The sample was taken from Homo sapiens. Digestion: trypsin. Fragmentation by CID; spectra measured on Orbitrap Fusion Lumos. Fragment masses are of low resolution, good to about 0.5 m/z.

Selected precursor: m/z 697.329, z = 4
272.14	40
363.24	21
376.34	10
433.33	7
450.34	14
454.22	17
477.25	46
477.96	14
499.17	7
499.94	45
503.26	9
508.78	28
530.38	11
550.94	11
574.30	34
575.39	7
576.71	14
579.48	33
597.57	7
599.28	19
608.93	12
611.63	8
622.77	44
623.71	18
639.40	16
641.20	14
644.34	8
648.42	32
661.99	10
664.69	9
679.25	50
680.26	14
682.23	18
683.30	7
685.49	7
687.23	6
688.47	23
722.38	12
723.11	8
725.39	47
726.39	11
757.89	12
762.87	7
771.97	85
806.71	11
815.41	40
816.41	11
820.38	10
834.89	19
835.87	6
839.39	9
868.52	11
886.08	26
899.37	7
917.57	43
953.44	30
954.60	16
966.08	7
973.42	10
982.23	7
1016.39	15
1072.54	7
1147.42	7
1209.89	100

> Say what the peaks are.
{"272.14": "y2 +PR", "725.39": "y6", "363.24": "y6^2", "953.44": "y8 +PM", "477.25": "y8^2", "550.94": "y9^2 +F", "579.48": "y10^2 +G", "622.77": "y11^2 +S", "820.38": "y14^2 +S(ph)EV", "886.08": "y15^2 +M", "687.23": "b4", "1016.39": "b7 +ETV", "1147.42": "b8 +M", "574.30": "b8^2", "771.97": "b11^2 +S(ph)EV", "815.41": "b12^2 +S", "966.08": "b15^2 +GFP", "839.39": "y7-17", "899.37": "b6-18", "723.11": "b11-98^2", "762.87": "b11-18^2", "834.89": "b13-18^2", "868.52": "b14-98^2", "917.57": "b14^2 or b6", "726.39": "y6 isotope", "954.60": "y8 isotope"}

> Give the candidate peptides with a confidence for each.
(tmt)-QTEVETVMS(ph)EVSGFPMPQLDPR
How sure: 95%

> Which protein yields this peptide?
Bystin (BYSL, Q13895), residues 159 to 180.

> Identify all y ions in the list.
y2, y6, y8, y9, y10, y11, y14 and y15.

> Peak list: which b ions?
b4, b7, b8, b11, b12 and b15.

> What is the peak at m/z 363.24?
The peak at m/z 363.24 is assigned to y6^2, which represents the last 6 residues (PQLDPR), charge 2+.